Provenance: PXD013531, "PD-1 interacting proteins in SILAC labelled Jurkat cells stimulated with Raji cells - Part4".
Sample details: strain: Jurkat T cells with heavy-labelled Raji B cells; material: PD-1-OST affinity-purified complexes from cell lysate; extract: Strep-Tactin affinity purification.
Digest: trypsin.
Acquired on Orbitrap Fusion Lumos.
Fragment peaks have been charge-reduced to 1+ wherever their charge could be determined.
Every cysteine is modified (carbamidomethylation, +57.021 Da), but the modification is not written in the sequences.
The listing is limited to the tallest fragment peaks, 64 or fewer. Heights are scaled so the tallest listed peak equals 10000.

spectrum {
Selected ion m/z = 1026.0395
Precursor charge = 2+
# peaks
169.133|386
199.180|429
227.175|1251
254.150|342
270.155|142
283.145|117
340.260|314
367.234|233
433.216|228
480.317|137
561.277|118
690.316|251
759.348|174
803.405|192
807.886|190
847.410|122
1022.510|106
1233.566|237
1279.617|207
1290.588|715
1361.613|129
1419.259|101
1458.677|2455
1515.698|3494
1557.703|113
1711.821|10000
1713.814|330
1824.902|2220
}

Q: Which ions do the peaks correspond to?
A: y2 (270.155), y3 (433.216), y4 (561.277), y5 (690.316), y6 (803.405), y10 (1233.566), y11 (1290.588), y12 (1361.613), y13 (1458.677), y14 (1515.698), y15(2+) (807.886), y16 (1711.821), y17 (1824.902), b2 (227.175), b3 (340.260), y16-H2O(2+) (847.410), a2 (199.180), PVG internal (254.150), LPVG internal (367.234)

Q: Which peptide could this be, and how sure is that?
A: LILPVGPAGGNQMLEQYDK(+8)
Certainty: firm, 99%

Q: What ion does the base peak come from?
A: The peak at m/z 1711.821 is assigned to y16, which represents the last 16 residues (PVGPAGGNQMLEQYDK), charge 1+.

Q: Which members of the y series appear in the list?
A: y2, y3, y4, y5, y6, y10, y11, y12, y13, y14, y15, y16 and y17.

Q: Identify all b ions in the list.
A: b2 and b3.